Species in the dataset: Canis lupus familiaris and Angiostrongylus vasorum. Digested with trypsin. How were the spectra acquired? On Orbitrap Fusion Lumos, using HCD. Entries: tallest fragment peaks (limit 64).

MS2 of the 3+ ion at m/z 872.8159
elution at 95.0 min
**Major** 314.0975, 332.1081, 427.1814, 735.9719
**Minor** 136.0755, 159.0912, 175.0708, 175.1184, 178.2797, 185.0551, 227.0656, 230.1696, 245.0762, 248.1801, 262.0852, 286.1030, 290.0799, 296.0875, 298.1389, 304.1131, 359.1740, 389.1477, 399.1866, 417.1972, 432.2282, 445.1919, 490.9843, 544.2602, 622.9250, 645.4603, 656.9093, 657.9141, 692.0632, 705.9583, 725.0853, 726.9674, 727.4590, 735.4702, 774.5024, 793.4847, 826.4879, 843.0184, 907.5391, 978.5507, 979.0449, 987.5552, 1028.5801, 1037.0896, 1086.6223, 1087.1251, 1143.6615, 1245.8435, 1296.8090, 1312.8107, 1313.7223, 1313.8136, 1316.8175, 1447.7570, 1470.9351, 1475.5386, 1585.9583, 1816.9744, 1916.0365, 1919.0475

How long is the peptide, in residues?
Its length is 18 residues.

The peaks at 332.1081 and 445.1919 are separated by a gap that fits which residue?
Gap: 113.0838 | Match: leucine or isoleucine (L/I) | Residue mass: 113.0841

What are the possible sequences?
[Acetyl]-SDSLVVC[Carbamidomethyl]EVDPELK[TMT6plex]EK[TMT6plex]LR (confident)

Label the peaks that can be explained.
735.9719 = y8 2+, 314.0975 = b3-H2O, 427.1814 = b4-H2O, 332.1081 = b3, 445.1919 = b4, 987.5552 = y12 2+, 1037.0896 = y13 2+, 727.4590 = y8-NH3 2+, 1087.1251 = y14 2+ isotope, 230.1696 = tag ion, 1470.9351 = y8, 227.0656 = b2-H2O, 304.1131 = a3, 175.1184 = y1, 1086.6223 = y14 2+, 622.9250 = y6 2+, 544.2602 = b5, 793.4847 = y9 2+, 907.5391 = y11 2+, 245.0762 = b2, 290.0799 = C[Carbamidomethyl]E internal, 389.1477 = VC[Carbamidomethyl]E internal, 843.0184 = y10 2+, 979.0449 = y12-NH3 2+, 645.4603 = y3, 1585.9583 = y9, 359.1740 = VVC[Carbamidomethyl] internal, 1028.5801 = y13-NH3 2+, 774.5024 = y4, 826.4879 = PELK[TMT6plex]E internal, 262.0852 = C[Carbamidomethyl]E-CO internal, 978.5507 = y12-H2O 2+, 417.1972 = a4, 726.9674 = y8-H2O 2+

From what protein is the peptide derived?
Glia maturation factor (GMFG, A0A8C0SLP7, Canis lupus), residues 2 to 19.

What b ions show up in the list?
b2, b3, b4 and b5.

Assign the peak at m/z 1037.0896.
That's y13 2+ at m/z 1037.0896, in other words the last 13 residues (VCEVDPELKEKLR), charge 2+.

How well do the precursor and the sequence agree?
Since the calculated m/z is 872.8155, the error works out to +0.5 ppm.